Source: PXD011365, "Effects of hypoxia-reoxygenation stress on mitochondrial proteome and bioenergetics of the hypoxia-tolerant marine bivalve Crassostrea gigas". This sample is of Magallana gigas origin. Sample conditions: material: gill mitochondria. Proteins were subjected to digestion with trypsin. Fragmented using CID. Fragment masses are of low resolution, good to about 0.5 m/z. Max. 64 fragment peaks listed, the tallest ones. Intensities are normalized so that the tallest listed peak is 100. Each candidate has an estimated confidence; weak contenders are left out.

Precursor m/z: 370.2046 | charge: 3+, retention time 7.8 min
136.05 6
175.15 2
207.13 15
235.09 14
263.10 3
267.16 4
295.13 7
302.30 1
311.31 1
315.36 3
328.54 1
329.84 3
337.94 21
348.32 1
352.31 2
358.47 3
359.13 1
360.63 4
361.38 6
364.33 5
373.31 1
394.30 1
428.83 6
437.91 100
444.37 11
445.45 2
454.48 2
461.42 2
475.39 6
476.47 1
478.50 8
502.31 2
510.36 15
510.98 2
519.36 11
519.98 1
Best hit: AYSEGVNKLK 0.99
Modifications: none | Bond coverage: 5 of 9 | Order not fixed by the main ion series: S3-E4, G5-V6, K8-K10
Assignments:
437.91,y8(2+)
510.36,y9-H2O(2+)
207.13,a2
235.09,b2
519.36,y9(2+)
136.05,imm. Y
361.38,b7(2+)
329.84,y6(2+)
502.31,y4